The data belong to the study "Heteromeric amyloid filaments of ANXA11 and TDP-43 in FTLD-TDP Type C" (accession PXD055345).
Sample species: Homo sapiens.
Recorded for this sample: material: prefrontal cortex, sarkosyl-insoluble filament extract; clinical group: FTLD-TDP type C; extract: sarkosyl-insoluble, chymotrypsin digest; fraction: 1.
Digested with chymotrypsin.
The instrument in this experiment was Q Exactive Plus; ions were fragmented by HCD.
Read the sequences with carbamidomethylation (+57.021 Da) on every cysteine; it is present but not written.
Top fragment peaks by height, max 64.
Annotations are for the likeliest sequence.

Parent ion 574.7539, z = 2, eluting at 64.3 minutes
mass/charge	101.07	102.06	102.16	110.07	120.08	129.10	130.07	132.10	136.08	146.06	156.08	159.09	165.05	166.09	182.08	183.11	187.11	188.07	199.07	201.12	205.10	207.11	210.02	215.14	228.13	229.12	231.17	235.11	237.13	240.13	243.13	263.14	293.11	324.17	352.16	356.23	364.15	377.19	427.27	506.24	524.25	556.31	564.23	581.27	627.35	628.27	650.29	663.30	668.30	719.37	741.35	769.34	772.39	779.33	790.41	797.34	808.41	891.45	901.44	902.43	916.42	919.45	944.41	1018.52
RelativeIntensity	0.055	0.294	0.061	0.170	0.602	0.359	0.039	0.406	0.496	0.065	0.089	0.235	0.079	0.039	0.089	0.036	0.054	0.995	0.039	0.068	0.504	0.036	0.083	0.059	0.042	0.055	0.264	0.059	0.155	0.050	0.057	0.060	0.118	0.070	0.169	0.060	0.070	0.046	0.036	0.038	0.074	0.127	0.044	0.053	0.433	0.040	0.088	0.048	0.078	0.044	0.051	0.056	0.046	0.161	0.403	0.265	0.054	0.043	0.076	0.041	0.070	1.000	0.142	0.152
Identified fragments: Imm-E 102.06; Imm-H 110.07; Imm-F 120.08; Imm-W 159.09; y1 205.10; b2 237.13; b3 324.17; y2 352.16; internal SEF 364.15; b4-H2O 377.19; b5-H2O 506.24; b5 524.25; b6 581.27; b7-H2O 650.29; b7 668.30; a8 769.34; b8-H2O 779.33; b8 797.34; b9 944.41
Hits:
1. VHSAEGSEFW (secure)
Calculated monoisotopic mass: 1147.4934 Da
Error: -0.2 ppm
Explained intensity: 33%
Bond coverage: 7 of 9
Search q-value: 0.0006
Source protein: Calpain-2 catalytic subunit (CAPN2, P17655)
Location: 168-177
Taxon: Homo sapiens
Precursor neutral mass: 1147.493 Da
Order not fixed by the main ion series: V1-H2, A4-E5
Probably co-isolated: KQVAEAYEVL, charge 2, m/z 575.31; its peaks: y1 132.10; y2 231.17; b3 356.23; b4 427.27; b5 556.31; b6 627.35; b7 790.41; b8 919.45; b9 1018.52